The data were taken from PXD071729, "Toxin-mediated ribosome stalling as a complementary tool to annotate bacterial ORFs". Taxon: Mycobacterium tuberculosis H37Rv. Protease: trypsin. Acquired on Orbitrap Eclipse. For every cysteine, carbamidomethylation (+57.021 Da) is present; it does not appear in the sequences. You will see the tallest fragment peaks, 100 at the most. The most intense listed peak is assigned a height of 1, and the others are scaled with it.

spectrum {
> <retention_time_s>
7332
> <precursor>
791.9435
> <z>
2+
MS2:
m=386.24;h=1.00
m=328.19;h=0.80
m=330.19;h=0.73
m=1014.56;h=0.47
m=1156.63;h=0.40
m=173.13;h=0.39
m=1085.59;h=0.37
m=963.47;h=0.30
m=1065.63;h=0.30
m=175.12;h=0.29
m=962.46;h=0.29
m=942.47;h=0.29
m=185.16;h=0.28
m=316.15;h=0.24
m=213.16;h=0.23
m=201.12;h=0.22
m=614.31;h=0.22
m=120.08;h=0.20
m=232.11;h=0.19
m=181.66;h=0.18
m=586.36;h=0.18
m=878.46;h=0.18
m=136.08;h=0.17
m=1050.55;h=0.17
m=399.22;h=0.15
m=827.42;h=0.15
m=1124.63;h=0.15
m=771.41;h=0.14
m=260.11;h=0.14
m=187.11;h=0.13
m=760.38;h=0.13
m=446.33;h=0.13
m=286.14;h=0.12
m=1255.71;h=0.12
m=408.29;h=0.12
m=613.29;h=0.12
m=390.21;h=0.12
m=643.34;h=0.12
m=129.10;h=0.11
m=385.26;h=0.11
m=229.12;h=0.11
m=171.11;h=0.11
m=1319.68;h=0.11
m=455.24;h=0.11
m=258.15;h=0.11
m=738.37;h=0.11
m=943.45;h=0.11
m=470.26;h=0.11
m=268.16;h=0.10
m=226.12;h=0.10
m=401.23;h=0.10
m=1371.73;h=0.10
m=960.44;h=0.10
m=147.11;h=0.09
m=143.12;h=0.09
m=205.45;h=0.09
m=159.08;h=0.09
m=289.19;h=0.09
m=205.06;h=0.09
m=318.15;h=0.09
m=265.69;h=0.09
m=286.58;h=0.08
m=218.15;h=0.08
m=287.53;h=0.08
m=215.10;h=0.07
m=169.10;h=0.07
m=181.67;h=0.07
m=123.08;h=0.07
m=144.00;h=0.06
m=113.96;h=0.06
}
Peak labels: 147.11: y1 +K | 218.15: y2 +A | 289.19: y3 +A | 386.24: y4 +P | 586.36: y6 +SL | 1014.56: y11 | 1085.59: y12 +A | 1156.63: y13 +A | 1255.71: y14 +V | 213.16: b2 +VL | 328.19: b3 +D | 129.10: y1-H2O | 201.12: y2-NH3 | 470.26: y10-H2O^2 | 185.16: a2 | 286.14: internal-DVA
Suggested sequence: VLDVAAGSGNISLPAAK
Probability correct: 99%
Modified residues: none; Calculated monoisotopic mass: 1581.8726 Da; Intensity explained: 36%; Order not shown by the fragments: V1-L2, G7-I11, S12-L13